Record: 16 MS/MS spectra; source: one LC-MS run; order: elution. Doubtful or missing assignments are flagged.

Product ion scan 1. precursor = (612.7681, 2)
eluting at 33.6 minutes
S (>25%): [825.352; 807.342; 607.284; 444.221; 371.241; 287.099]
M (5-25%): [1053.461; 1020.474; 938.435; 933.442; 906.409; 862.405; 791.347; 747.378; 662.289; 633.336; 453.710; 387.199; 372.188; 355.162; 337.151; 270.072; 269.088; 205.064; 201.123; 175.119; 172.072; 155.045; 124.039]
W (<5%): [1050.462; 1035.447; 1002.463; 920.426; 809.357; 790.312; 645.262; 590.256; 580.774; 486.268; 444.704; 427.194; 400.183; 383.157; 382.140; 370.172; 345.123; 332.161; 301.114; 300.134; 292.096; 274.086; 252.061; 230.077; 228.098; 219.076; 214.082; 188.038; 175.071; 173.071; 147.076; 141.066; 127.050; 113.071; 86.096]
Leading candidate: GM(+15.99)SAN(+0.98)NFDPVR (prob. 98%)
Precursor mass error: -2.0 ppm | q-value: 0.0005 | Taxon: Pisum sativum | Precursor neutral mass: 1223.522 Da
Matched peaks: y1 = 175.119 | y3 = 371.241 | y4 = 486.268 | y5 = 633.336 | y6 = 747.378 | y7 = 862.405 | y8 = 933.442 | y9 = 1020.474 | b2 = 205.064 | b3 = 292.096 | y9-H2O = 1002.463 | b2-CH4SO = 141.066 | b3-CH4SO = 228.098 | b3-H2O = 274.086 | b4-H2O = 345.123 | prec-CH4SO²⁺ = 580.774 | internal AN(+0.98)N = 301.114

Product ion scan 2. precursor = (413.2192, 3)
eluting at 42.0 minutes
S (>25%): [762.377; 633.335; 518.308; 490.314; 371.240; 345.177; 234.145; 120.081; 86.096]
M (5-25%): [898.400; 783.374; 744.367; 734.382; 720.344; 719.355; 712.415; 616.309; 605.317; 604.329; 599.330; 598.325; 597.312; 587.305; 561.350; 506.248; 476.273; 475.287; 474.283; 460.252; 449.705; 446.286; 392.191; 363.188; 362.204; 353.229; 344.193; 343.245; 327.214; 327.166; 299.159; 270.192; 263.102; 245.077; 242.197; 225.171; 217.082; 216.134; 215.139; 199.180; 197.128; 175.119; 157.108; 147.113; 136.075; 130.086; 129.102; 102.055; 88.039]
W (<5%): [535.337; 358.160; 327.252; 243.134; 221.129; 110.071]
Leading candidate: RLTFDEIQ(+0.98)SK (prob. 90%)
Precursor mass error: +0.6 ppm | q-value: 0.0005 | Precursor neutral mass: 1236.636 Da
Matched peaks: y1 = 147.113 | y2 = 234.145 | y3 = 363.188 | y4 = 476.273 | y5 = 605.317 | y6 = 720.344 | b2 = 270.192 | b3 = 371.240 | b4 = 518.308 | b5 = 633.335 | b6 = 762.377 | y1-H2O = 129.102 | y1-NH3 = 130.086 | y2-H2O = 216.134 | y3-H2O = 345.177 | y5-H2O = 587.305 | b3-H2O = 353.229 | b5-NH3 = 616.309 | b6-H2O = 744.367 | a2 = 242.197 | a3 = 343.245 | a4 = 490.314 | a6 = 734.382 | internal LT-H2O = 197.128 | internal LT = 215.139 | internal Q(+0.98)S = 217.082 | internal EI = 243.134 | internal DE = 245.077 | internal FD = 263.102 | internal DEI = 358.160 | imm L/I = 86.096 | imm D = 88.039 | imm E = 102.055 | imm F = 120.081

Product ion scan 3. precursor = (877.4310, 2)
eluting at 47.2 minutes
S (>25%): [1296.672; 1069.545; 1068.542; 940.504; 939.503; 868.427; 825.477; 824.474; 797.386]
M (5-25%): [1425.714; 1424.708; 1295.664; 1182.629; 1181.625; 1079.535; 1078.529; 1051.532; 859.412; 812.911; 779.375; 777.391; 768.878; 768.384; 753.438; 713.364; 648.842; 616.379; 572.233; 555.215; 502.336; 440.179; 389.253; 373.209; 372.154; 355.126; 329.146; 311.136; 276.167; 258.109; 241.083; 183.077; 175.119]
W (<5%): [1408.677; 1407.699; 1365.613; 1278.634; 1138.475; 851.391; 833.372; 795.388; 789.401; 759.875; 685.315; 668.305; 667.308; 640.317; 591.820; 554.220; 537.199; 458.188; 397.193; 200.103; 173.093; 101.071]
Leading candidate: EAQENIEDAHNLITR isolated at M+1 (prob. 99%)
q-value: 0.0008 | Taxon: Pisum sativum | Precursor neutral mass: 1752.847 Da (M+1 peak)
Matched peaks: y1 = 175.119 | y2 = 276.167 | y3 = 389.253 | y4 = 502.336 | y5 = 616.379 | y6 = 753.438 | y7 = 824.474 | y8 = 939.503 | y9 = 1068.542 | y10 = 1181.625 | y11 = 1295.664 | y12 = 1424.708 | b3 = 329.146 | b4 = 458.188 | b5 = 572.233 | b6 = 685.315 | y11-NH3 = 1278.634 | y12-NH3 = 1407.699 | y13-NH3²⁺ = 768.384 | b2-H2O = 183.077 | b3-H2O = 311.136 | b4-H2O = 440.179 | b5-H2O = 554.220 | b6-H2O = 667.308 | a2 = 173.093 | internal AQ = 200.103 | internal QE = 258.109 | internal QEN = 372.154 | imm Q = 101.071 | y7 iso1 = 825.477 | y8 iso1 = 940.504 | y9 iso1 = 1069.545 | y10 iso1 = 1182.629 | y11 iso1 = 1296.672 | y12 iso1 = 1425.714

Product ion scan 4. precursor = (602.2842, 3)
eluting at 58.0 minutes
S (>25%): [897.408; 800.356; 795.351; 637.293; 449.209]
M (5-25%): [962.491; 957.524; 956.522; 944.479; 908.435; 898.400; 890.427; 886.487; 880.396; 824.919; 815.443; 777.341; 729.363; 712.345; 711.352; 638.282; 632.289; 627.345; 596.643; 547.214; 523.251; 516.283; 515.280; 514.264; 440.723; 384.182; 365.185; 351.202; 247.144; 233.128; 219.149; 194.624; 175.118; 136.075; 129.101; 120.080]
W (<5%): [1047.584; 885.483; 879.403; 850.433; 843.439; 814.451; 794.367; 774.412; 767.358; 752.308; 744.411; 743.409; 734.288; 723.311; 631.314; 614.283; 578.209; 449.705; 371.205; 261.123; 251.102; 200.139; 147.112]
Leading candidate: AKTN(+0.98)TDYLPYNGDGFK (prob. 90%)
Precursor mass error: -0.4 ppm | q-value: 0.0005 | Precursor neutral mass: 1803.831 Da
Matched peaks: y1 = 147.112 | y3 = 351.202 | y5 = 523.251 | y6 = 637.293 | y7 = 800.356 | y8 = 897.408 | y8²⁺ = 449.209 | b2 = 200.139 | b6 = 632.289 | b7 = 795.351 | b8 = 908.435 | y1-H2O = 129.101 | y8-H2O = 879.403 | b6-H2O = 614.283 | b7-H2O = 777.341 | b8-H2O = 890.427 | a7 = 767.358 | internal PY-CO = 233.128 | internal PY = 261.123 | internal PYNGD = 547.214 | imm F = 120.080 | imm Y = 136.075

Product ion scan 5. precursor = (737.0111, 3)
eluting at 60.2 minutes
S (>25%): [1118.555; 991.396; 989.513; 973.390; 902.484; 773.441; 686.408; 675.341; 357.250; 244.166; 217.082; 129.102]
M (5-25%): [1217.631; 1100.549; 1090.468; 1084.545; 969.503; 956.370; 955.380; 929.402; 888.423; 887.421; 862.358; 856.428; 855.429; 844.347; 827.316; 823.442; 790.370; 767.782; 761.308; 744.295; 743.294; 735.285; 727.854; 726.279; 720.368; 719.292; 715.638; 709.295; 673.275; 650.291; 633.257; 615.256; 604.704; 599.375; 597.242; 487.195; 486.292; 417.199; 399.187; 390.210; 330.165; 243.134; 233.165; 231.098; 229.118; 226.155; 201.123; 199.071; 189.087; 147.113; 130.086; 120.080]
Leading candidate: SSGENSAGATEVESESSIELPK isolated at M+1 (prob. 99%)
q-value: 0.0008 | Precursor neutral mass: 2208.011 Da (M+1 peak)
Matched peaks: y1 = 147.113 | y2 = 244.166 | y3 = 357.250 | y4 = 486.292 | y5 = 599.375 | y6 = 686.408 | y7 = 773.441 | y8 = 902.484 | y9 = 989.513 | y10 = 1118.555 | y11 = 1217.631 | b9 = 761.308 | b10 = 862.358 | b11 = 991.396 | b12 = 1090.468 | y1-H2O = 129.102 | y1-NH3 = 130.086 | y2-H2O = 226.155 | y10-H2O = 1100.549 | b9-H2O = 743.294 | b10-H2O = 844.347 | b11-H2O = 973.390 | internal ES-CO = 189.087 | internal ES-H2O = 199.071 | internal SI = 201.123 | internal ES = 217.082 | internal EV = 229.118 | internal TE = 231.098 | internal IE = 243.134 | internal TEV = 330.165 | internal ESSI = 417.199 | b9-H2O iso1 = 744.295

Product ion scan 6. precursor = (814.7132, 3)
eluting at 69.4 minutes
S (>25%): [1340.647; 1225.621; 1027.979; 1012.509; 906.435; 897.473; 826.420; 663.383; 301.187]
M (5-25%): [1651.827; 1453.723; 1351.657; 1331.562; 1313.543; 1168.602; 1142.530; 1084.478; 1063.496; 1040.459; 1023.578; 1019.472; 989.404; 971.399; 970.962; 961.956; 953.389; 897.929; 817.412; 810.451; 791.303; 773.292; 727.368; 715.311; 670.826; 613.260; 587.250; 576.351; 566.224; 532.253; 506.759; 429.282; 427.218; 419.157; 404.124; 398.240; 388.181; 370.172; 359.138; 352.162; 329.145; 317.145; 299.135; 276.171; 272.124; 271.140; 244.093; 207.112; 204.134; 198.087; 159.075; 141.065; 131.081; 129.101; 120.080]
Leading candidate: GTGTANQ(+0.98)C(+57.02)PTIDGGVDSFSFKPGK (prob. 70%) or GTGTAN(+0.98)QC(+57.02)PTIDGGVDSFSFKPGK (prob. 30%)
The fragments leave the site open.
Precursor neutral mass: 2441.118 Da
Matched peaks, assuming the first: y2 = 204.134 | y3 = 301.187 | y4 = 429.282 | y5 = 576.351 | y6 = 663.383 | y7 = 810.451 | y9 = 1012.509 | y9²⁺ = 506.759 | y11 = 1168.602 | y12 = 1225.621 | y13 = 1340.647 | y13²⁺ = 670.826 | y14 = 1453.723 | y14²⁺ = 727.368 | y16 = 1651.827 | y16²⁺ = 826.420 | y17²⁺ = 906.435 | y18²⁺ = 970.962 | y19²⁺ = 1027.979 | y20²⁺ = 1063.496 | y22²⁺ = 1142.530 | b2 = 159.075 | b4 = 317.145 | b5 = 388.181 | b8 = 791.303 | b10 = 989.404 | b14 = 1331.562 | y1-H2O = 129.101 | y16-H2O²⁺ = 817.412 | y17-NH3²⁺ = 897.929 | y18-H2O²⁺ = 961.956 | y19-NH3²⁺ = 1019.472 | b2-H2O = 141.065 | b3-H2O = 198.087 | b4-H2O = 299.135 | b5-H2O = 370.172 | b7-H2O = 613.260 | b8-H2O = 773.292 | b11-H2O = 1084.478 | b14-H2O = 1313.543 | a2 = 131.081 | internal NQ(+0.98) = 244.093 | internal GVD = 272.124 | internal FK = 276.171 | internal DGGV = 329.145 | internal C(+57.02)PT = 359.138 | internal NQ(+0.98)C(+57.02) = 404.124 | internal PTID = 427.218 | imm F = 120.080

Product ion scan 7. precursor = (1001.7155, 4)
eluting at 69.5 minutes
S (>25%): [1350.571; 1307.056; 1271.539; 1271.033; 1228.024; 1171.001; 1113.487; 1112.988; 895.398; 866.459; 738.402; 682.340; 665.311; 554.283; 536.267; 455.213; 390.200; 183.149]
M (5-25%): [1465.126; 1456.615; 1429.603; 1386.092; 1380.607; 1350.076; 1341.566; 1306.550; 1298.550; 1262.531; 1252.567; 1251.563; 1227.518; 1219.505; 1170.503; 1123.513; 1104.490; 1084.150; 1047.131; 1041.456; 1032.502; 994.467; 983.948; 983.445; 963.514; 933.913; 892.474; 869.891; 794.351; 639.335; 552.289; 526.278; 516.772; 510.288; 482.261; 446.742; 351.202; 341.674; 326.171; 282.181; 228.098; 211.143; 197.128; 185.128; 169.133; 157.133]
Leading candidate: ALPVEEVQPLASASASNDGSDVEN(+0.98)NKEQEVTEESNTSK (prob. 55%) or ALPVEEVQPLASASASNDGSDVENN(+0.98)KEQEVTEESNTSK (prob. 45%)
The fragments leave the site open.
Precursor neutral mass: 4002.833 Da
Matched peaks, assuming the first: y5 = 536.267 | y6 = 665.311 | y7 = 794.351 | y8 = 895.398 | y9 = 994.467 | y10 = 1123.513 | y11 = 1251.563 | y12 = 1380.607 | y16²⁺ = 933.913 | y17²⁺ = 983.445 | y20²⁺ = 1112.988 | y21²⁺ = 1170.503 | y22²⁺ = 1227.518 | y23²⁺ = 1271.033 | y24²⁺ = 1306.550 | y25²⁺ = 1350.076 | y37⁴⁺ = 983.948 | b2 = 185.128 | b3 = 282.181 | b5 = 510.288 | b6 = 639.335 | b7 = 738.402 | b8 = 866.459 | b9 = 963.514 | y23-NH3²⁺ = 1262.531 | y25-NH3²⁺ = 1341.566 | a2 = 157.133 | internal PVE = 326.171 | internal PVEE = 455.213 | internal PVEEV = 554.283 | internal PVEEVQ = 682.340 | y20²⁺ iso1 = 1113.487 | y21²⁺ iso1 = 1171.001 | y22²⁺ iso1 = 1228.024 | y11 iso1 = 1252.567 | y23²⁺ iso1 = 1271.539 | y24²⁺ iso1 = 1307.056

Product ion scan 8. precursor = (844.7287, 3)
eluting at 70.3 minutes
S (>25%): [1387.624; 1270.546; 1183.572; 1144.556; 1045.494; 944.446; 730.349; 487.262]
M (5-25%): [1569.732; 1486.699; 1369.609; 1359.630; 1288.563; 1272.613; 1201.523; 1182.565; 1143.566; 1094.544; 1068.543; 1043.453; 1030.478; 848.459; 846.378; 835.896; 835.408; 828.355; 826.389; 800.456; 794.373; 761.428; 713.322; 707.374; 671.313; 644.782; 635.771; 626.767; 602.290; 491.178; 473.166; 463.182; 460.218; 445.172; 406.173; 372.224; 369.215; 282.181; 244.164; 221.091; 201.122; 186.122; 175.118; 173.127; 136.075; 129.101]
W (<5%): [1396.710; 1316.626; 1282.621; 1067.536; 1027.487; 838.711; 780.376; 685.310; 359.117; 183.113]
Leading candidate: Q(+0.98)ESYWYKGTGSVVTVDQDPNTR isolated at M+1 (prob. 90%)
Taxon: Pisum sativum | Precursor neutral mass: 2531.164 Da (M+1 peak)
Matched peaks: y1 = 175.118 | y4 = 487.262 | y5 = 602.290 | y6 = 730.349 | y8 = 944.446 | y9 = 1045.494 | y10 = 1144.556 | b8 = 1043.453 | b10 = 1201.523 | b11 = 1288.563 | b11²⁺ = 644.782 | b12 = 1387.624 | b13 = 1486.699 | b14²⁺ = 794.373 | y6-NH3 = 713.322 | y7-NH3 = 828.355 | y9-H2O = 1027.487 | b4-H2O = 491.178 | b11-H2O = 1270.546 | b11-H2O²⁺ = 635.771 | b12-H2O = 1369.609 | b12-H2O²⁺ = 685.310 | b14-H2O = 1569.732 | a12 = 1359.630 | prec-NH3³⁺ = 838.711 | internal VT-CO = 173.127 | internal VT-H2O = 183.113 | internal VT = 201.122 | imm Y = 136.075

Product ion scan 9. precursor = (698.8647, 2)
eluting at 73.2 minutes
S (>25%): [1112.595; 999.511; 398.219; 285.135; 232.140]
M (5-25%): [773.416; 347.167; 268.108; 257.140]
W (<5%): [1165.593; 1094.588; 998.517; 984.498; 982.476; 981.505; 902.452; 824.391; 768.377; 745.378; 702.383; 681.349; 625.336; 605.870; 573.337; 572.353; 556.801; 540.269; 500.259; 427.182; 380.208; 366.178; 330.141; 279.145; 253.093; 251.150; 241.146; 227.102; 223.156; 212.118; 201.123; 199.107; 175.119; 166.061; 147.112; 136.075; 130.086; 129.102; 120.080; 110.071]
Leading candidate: FHLPEAELLN(+0.98)GR (prob. 99%)
Precursor mass error: +0.1 ppm | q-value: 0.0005 | Taxon: Pisum sativum | Precursor neutral mass: 1395.715 Da
Matched peaks: y1 = 175.119 | y2 = 232.140 | y3 = 347.167 | y5 = 573.337 | y6 = 702.383 | y7 = 773.416 | y8 = 902.452 | y9 = 999.511 | y9²⁺ = 500.259 | y10 = 1112.595 | y10²⁺ = 556.801 | y11²⁺ = 625.336 | b2 = 285.135 | b3 = 398.219 | b7 = 824.391 | b10 = 1165.593 | y3-NH3 = 330.141 | y9-H2O = 981.505 | y9-NH3 = 982.476 | y10-H2O = 1094.588 | b3-H2O = 380.208 | a2 = 257.140 | internal PE-CO = 199.107 | internal HL-CO = 223.156 | internal PE = 227.102 | internal HL = 251.150 | internal PEAE = 427.182 | internal PEAEL = 540.269 | imm H = 110.071 | imm F = 120.080

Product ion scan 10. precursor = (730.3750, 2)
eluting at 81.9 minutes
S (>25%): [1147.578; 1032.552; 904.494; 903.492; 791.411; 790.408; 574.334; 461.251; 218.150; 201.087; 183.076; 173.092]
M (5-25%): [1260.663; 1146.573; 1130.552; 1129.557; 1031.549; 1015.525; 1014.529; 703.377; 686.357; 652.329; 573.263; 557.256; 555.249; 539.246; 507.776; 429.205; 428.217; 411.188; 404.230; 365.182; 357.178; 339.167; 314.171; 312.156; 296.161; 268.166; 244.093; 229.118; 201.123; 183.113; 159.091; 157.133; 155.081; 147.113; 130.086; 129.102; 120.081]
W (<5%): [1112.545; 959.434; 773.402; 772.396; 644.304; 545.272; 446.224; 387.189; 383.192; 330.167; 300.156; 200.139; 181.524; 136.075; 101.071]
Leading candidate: EALDQLSQ(+0.98)IGWAK (prob. 99%)
Precursor mass error: -0.0 ppm | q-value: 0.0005 | Taxon: Pisum sativum | Precursor neutral mass: 1458.735 Da
Matched peaks: y1 = 147.113 | y2 = 218.150 | y3 = 404.230 | y4 = 461.251 | y5 = 574.334 | y6 = 703.377 | y7 = 790.408 | y8 = 903.492 | y9 = 1031.549 | y10 = 1146.573 | b2 = 201.087 | b3 = 314.171 | b5 = 557.256 | y1-H2O = 129.102 | y1-NH3 = 130.086 | y2-H2O = 200.139 | y2-NH3 = 201.123 | y6-NH3 = 686.357 | y7-H2O = 772.396 | y9-NH3 = 1014.529 | y10-NH3 = 1129.557 | b2-H2O = 183.076 | b3-H2O = 296.161 | b4-H2O = 411.188 | b5-H2O = 539.246 | b6-H2O = 652.329 | a2 = 173.092 | internal LD = 229.118 | internal DQ = 244.093 | internal ALD = 300.156 | internal LSQ(+0.98)-H2O = 312.156 | internal LSQ(+0.98) = 330.167 | internal LDQ = 357.178 | internal SQ(+0.98)IG = 387.189 | internal ALDQ = 428.217 | imm Q = 101.071 | imm W = 159.091 | y10-NH3 iso1 = 1130.552

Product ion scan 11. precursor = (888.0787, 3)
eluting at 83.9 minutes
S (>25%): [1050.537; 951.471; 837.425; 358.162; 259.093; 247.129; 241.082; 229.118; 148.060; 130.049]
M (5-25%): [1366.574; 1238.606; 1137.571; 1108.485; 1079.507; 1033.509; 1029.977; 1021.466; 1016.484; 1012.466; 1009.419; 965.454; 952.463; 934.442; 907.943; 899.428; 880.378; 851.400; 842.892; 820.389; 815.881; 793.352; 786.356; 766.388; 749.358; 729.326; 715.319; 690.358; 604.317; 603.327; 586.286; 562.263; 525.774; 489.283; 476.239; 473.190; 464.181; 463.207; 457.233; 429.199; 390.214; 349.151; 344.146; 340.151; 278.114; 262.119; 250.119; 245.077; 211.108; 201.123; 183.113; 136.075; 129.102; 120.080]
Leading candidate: FNKVNYANVSTN(+0.98)NYALDEVEEVE (prob. 55%) or FNKVNYANVSTNN(+0.98)YALDEVEEVE (prob. 40%)
The fragments leave the site open.
Taxon: Pisum sativum | Precursor neutral mass: 2661.214 Da
Matched peaks, assuming the first: y1 = 148.060 | y2 = 247.129 | b2 = 262.119 | b3 = 390.214 | b4 = 489.283 | b5 = 603.327 | b6 = 766.388 | b7 = 837.425 | b8 = 951.471 | b8²⁺ = 476.239 | b9 = 1050.537 | b9²⁺ = 525.774 | b10 = 1137.571 | b14²⁺ = 815.881 | b15²⁺ = 851.400 | b16²⁺ = 907.943 | b17²⁺ = 965.454 | b18²⁺ = 1029.977 | b19²⁺ = 1079.507 | y1-H2O = 130.049 | y2-H2O = 229.118 | y3-H2O = 358.162 | y6-H2O = 715.319 | b6-NH3 = 749.358 | b8-NH3 = 934.442 | b9-NH3 = 1033.509 | b15-NH3²⁺ = 842.892 | b16-NH3²⁺ = 899.428 | b18-NH3²⁺ = 1021.466 | internal EE-H2O = 241.082 | internal DE = 245.077 | internal NY-CO = 250.119 | internal EE = 259.093 | internal NY = 278.114 | internal DEV = 344.146 | internal NYA = 349.151 | internal ALDE = 429.199 | internal LDEV = 457.233 | internal N(+0.98)NYA = 464.181 | internal DEVE = 473.190 | imm F = 120.080 | imm Y = 136.075

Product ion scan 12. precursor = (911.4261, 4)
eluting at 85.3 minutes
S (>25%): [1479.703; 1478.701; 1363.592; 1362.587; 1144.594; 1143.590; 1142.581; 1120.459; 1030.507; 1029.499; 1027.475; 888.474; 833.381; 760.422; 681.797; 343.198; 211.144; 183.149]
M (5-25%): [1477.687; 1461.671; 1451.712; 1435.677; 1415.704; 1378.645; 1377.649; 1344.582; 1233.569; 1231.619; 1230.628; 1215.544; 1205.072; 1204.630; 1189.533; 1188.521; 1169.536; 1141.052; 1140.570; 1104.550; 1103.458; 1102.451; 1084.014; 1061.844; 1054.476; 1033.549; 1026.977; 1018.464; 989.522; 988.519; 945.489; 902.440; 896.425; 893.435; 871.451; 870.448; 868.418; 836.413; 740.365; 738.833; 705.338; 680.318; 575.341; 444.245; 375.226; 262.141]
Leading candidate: EYAGRPDTDDIEILFDN(+0.98)KEDAESEQGQSLLDK isolated at M+1 (prob. 80%) or EYAGRPDTDDIEILFDNKEDAESEQGQSLLDK isolated at M+2 (prob. 10%)
Either deamidation, or the instrument picked a heavier isotope.
Taxon: Pisum sativum | Precursor neutral mass: 3641.675 Da (M+1 peak)
Matched peaks, assuming the first: y2 = 262.141 | y3 = 375.226 | y5 = 575.341 | y7 = 760.422 | y8 = 888.474 | y10 = 1104.550 | y16²⁺ = 896.425 | y18²⁺ = 1027.475 | y19²⁺ = 1084.014 | y20²⁺ = 1140.570 | y21²⁺ = 1205.072 | b10 = 1120.459 | b12 = 1362.587 | b12²⁺ = 681.797 | b15²⁺ = 868.418 | b20²⁺ = 1169.536 | y6-H2O²⁺ = 343.198 | y8-NH3 = 871.451 | y18-H2O²⁺ = 1018.464 | b10-H2O = 1102.451 | b11-H2O = 1215.544 | b12-H2O = 1344.582 | b10-H2O iso1 = 1103.458 | b12 iso1 = 1363.592

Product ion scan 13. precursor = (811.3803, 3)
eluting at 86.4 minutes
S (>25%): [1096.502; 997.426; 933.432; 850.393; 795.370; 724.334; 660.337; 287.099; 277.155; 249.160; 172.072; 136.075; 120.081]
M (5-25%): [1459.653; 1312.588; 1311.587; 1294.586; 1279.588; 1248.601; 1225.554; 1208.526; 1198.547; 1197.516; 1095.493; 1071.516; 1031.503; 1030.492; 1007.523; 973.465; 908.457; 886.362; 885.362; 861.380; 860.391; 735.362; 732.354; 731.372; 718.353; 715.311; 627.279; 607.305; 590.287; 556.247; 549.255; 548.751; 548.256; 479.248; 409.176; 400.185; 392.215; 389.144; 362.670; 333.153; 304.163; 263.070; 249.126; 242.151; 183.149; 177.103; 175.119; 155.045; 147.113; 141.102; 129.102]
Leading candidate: NGDIQGFQLFSNIM(+15.99)DQQSSGTK isolated at M+1 (prob. 99%)
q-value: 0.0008 | Taxon: Pisum sativum | Precursor neutral mass: 2431.119 Da (M+1 peak)
Matched peaks: y1 = 147.113 | y4 = 392.215 | y5 = 479.248 | y6 = 607.305 | y7 = 735.362 | y8 = 850.393 | y9 = 997.426 | y12 = 1311.587 | b2 = 172.072 | b3 = 287.099 | b4 = 400.185 | b8 = 860.391 | y1-H2O = 129.102 | y9-CH4SO = 933.432 | b2-NH3 = 155.045 | b7-NH3 = 715.311 | imm F = 120.081 | y12 iso1 = 1312.588

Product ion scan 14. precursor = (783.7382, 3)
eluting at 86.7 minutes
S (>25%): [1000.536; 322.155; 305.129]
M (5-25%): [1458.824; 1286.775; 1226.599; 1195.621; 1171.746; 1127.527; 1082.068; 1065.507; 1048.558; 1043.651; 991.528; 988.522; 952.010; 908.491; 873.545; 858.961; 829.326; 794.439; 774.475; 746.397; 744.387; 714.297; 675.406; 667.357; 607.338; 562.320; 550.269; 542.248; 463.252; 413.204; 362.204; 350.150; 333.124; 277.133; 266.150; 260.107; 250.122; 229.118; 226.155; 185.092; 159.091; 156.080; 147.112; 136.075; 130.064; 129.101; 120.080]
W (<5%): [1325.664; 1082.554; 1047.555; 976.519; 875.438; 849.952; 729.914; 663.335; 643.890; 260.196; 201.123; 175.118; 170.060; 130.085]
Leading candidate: WYPSVEEGN(+0.98)DKGIVVLVTSQK (prob. 98%)
Precursor mass error: +1.2 ppm | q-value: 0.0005 | Taxon: Pisum sativum | Precursor neutral mass: 2348.193 Da
Matched peaks: y1 = 147.112 | y3 = 362.204 | y4 = 463.252 | y5 = 562.320 | y6 = 675.406 | y7 = 774.475 | y8 = 873.545 | y10 = 1043.651 | y11 = 1171.746 | y12 = 1286.775 | y12²⁺ = 643.890 | y14 = 1458.824 | y14²⁺ = 729.914 | y15²⁺ = 794.439 | y16²⁺ = 858.961 | y17²⁺ = 908.491 | y18²⁺ = 952.010 | y19²⁺ = 1000.536 | y19³⁺ = 667.357 | y20²⁺ = 1082.068 | b2 = 350.150 | y1-H2O = 129.101 | y1-NH3 = 130.085 | y16-H2O²⁺ = 849.952 | y19-H2O²⁺ = 991.528 | a2 = 322.155 | internal PS = 185.092 | internal VT = 201.123 | internal VE = 229.118 | internal PSVE = 413.204 | internal PSVEE = 542.248 | imm Y = 136.075 | imm W = 159.091

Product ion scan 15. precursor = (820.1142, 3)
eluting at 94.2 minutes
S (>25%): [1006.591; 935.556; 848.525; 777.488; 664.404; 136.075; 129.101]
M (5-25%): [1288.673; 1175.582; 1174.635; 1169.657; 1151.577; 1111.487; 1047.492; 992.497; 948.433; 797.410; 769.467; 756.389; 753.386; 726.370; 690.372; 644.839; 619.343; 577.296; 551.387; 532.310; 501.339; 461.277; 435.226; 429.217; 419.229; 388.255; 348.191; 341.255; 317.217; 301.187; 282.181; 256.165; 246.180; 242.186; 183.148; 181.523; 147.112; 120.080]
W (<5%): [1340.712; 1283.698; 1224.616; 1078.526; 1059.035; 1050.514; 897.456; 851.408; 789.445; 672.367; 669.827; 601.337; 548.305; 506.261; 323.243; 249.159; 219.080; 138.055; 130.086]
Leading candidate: IKVPIAM(+15.99)FGGSGNYASALYIAAVK isolated at M+1 (prob. 99%)
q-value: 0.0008 | Taxon: Pisum sativum | Precursor neutral mass: 2457.321 Da (M+1 peak)
Matched peaks: y1 = 147.112 | y2 = 246.180 | y3 = 317.217 | y4 = 388.255 | y5 = 501.339 | y6 = 664.404 | y7 = 777.488 | y8 = 848.525 | y9 = 935.556 | y10 = 1006.591 | y11 = 1169.657 | y12 = 1283.698 | y13 = 1340.712 | y21²⁺ = 1059.035 | b2 = 242.186 | b3 = 341.255 | b5 = 551.387 | b7 = 769.467 | b12 = 1174.635 | b13 = 1288.673 | b13²⁺ = 644.839 | b14²⁺ = 726.370 | b18²⁺ = 897.456 | y1-H2O = 129.101 | y1-NH3 = 130.086 | y21-NH3²⁺ = 1050.514 | b3-H2O = 323.243 | b15-NH3²⁺ = 753.386 | internal AM(+15.99) = 219.080 | internal IAA = 256.165 | internal PIA = 282.181 | internal ALY = 348.191 | internal YIAA = 419.229 | internal PIAM(+15.99) = 429.217 | internal SALY = 435.226 | internal ALYI = 461.277 | imm F = 120.080 | imm Y = 136.075

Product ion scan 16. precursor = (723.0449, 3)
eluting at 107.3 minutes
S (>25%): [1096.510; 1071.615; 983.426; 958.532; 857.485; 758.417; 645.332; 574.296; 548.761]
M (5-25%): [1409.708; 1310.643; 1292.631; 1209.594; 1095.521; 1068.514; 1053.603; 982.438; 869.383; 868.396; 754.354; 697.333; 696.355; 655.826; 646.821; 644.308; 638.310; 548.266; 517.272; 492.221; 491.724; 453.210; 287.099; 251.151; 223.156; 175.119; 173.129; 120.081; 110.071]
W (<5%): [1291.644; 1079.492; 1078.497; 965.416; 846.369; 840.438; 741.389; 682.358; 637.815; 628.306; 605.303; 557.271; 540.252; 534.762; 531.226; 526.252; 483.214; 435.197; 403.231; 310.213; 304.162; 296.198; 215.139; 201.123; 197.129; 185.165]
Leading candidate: HLSDPFGN(+0.98)NLLTVIAGNVER (prob. 50%) or HLSDPFGNN(+0.98)LLTVIAGNVER (prob. 45%)
The fragments leave the site open.
Taxon: Pisum sativum | Precursor neutral mass: 2166.113 Da
Matched peaks, assuming the first: y1 = 175.119 | y2 = 304.162 | y3 = 403.231 | y4 = 517.272 | y5 = 574.296 | y6 = 645.332 | y7 = 758.417 | y8 = 857.485 | y9 = 958.532 | y10 = 1071.615 | b2 = 251.151 | b4 = 453.210 | b6 = 697.333 | b7 = 754.354 | b8 = 869.383 | b8²⁺ = 435.197 | b9 = 983.426 | b9²⁺ = 492.221 | b10 = 1096.510 | b10²⁺ = 548.761 | b11 = 1209.594 | b11²⁺ = 605.303 | b12 = 1310.643 | b12²⁺ = 655.826 | b13 = 1409.708 | y5-NH3 = 557.271 | y6-NH3 = 628.306 | y7-NH3 = 741.389 | y10-H2O = 1053.603 | b9-H2O = 965.416 | b9-H2O²⁺ = 483.214 | b10-H2O = 1078.497 | b10-NH3 = 1079.492 | b12-H2O = 1292.631 | b12-H2O²⁺ = 646.821 | b13-H2O²⁺ = 696.355 | a2 = 223.156 | a10 = 1068.514 | internal LS-CO = 173.129 | internal LT-H2O = 197.129 | internal LS = 201.123 | internal LT = 215.139 | internal GN(+0.98)N = 287.099 | internal PFGN(+0.98)NL = 644.308 | imm H = 110.071 | imm F = 120.081

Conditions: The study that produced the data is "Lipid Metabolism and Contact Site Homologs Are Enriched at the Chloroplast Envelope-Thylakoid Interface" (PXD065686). Sample from Lathyrus oleraceus. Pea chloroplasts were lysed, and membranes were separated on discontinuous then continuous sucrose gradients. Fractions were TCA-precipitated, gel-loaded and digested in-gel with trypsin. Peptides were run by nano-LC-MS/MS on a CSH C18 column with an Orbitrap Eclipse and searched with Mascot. Sample details: material: chloroplast membrane fraction; extract: sucrose gradient membrane fraction, in-gel tryptic digest. Cleaved with trypsin. Acquired on Orbitrap Eclipse.